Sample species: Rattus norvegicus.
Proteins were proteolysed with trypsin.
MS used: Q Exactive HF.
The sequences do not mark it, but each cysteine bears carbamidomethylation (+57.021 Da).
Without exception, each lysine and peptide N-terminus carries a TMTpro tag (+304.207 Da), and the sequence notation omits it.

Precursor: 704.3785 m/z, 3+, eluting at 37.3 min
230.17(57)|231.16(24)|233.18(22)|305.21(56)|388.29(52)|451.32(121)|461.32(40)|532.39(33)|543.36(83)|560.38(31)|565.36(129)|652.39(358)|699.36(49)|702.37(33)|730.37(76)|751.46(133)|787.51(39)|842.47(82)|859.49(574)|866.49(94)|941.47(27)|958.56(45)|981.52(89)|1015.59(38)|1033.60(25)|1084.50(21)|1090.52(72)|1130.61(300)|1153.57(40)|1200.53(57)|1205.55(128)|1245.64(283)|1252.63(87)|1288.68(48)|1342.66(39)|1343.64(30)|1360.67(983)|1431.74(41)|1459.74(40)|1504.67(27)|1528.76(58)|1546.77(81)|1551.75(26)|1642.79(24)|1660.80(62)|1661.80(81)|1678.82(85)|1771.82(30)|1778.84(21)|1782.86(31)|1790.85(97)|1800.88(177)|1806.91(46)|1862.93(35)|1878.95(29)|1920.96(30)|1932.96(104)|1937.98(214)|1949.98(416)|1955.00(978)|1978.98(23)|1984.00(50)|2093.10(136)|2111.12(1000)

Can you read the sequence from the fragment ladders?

The precursor appears at m/z 704.3785 with charge 3+; its neutral mass is 2110.114 Da.

y ions, from the C-terminus, starting at water plus a proton (19.018):
y1 451.32: +432.30 = K(+304.21)
y2 565.36: +114.04 = N
y3 652.39: +87.03 = S
y4 751.46: +99.07 = V
y5 866.49: +115.03 = D
y6 981.52: +115.03 = D
y8 1153.57: +172.05 = tentatively D + G, order unknown
y9 1252.63: +99.06 = V
y ion 1551.75: +299.12 = a stretch that the mass alone does not identify
From the final y ion to the full peptide (MH+): 559.37 = tentatively R + V, after taking off the terminal +304.21, order unknown

b series read N-terminus first; origin at a proton (1.007):
b1 461.32: +460.31 = R with the terminal +304.21
b2 560.38: +99.06 = V
b ion 859.49: +299.11 = a stretch that the mass alone does not identify
b ion 958.56: +99.07 = V
b ion 1015.59: +57.03 = G
b ion 1130.61: +115.02 = D
b ion 1245.64: +115.03 = D
b ion 1360.67: +115.03 = D
b ion 1459.74: +99.07 = V
b ion 1546.77: +87.03 = S
b ion 1660.80: +114.03 = N
What is left from the last b ion to MH+ less water: 432.31 = K(+304.21)

Putting the steps together: RV[299.11 Da]VGDDDVSNK. This is not a full sequence.

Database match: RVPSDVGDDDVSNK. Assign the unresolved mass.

The gap of 299.11 is PSD, calculated 299.112.
The peptide's calculated mass is 2110.115 Da.

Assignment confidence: very strong
Peak annotations: precursor+ = 2111.12, b10+ = 1360.67, b5+ = 859.49, y3+ = 652.39, b8+ = 1130.61, b9+ = 1245.64, y4+ = 751.46, y2+ = 565.36, y1+ = 451.32, y5+ = 866.49, y6+ = 981.52, y9+ = 1252.63, b2-NH3+ = 543.36, b5-NH3+ = 842.47, b13+ iso1 = 1661.80, b12+ = 1546.77, b11++ = 730.37, b13+ = 1660.80, b12-H2O+ = 1528.76, tag ion = 305.21, b6+ = 958.56, a11+ = 1431.74, y8+ = 1153.57, b11+ = 1459.74, b1+ = 461.32, b10-H2O+ = 1342.66, b7+ = 1015.59, a2+ = 532.39, b2+ = 560.38, b10-NH3+ = 1343.64, y12+ = 1551.75, b1++ = 231.16, b13-H2O+ = 1642.79